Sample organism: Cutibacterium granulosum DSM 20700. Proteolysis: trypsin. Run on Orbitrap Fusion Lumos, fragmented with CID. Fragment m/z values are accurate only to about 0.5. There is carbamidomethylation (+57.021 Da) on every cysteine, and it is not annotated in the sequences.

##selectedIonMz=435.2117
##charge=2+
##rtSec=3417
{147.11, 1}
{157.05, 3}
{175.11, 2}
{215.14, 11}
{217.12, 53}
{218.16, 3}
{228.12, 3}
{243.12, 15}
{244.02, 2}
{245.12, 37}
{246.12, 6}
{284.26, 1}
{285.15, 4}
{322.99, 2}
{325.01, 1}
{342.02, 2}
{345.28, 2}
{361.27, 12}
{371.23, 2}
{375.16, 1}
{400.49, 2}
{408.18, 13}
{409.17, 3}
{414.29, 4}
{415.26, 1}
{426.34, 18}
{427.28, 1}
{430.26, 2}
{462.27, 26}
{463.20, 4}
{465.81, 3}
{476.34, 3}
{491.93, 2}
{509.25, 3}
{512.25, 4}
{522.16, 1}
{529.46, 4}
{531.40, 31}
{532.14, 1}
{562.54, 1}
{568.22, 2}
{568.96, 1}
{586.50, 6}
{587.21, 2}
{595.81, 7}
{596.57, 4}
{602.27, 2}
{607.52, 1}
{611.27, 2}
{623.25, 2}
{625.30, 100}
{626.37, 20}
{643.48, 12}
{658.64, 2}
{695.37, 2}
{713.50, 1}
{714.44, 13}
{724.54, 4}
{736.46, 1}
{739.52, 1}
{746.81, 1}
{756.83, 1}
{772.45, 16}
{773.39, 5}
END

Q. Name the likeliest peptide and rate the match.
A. {"PFYTGER": "98%"}

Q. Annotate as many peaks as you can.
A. 157.05 y1-18 | 175.11 y1 | 217.12 a2 | 245.12 b2 | 361.27 y3 | 408.18 b3 | 409.17 b3 M+1 | 426.34 precursor-18^2 | 462.27 y4 | 463.20 y4 M+1 | 509.25 b4 | 625.30 y5 | 626.37 y5 M+1 | 772.45 y6 | 773.39 y6 M+1

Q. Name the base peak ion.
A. The ion observed at m/z 625.30 is y5. It represents the last 5 residues (YTGER), charge 1+.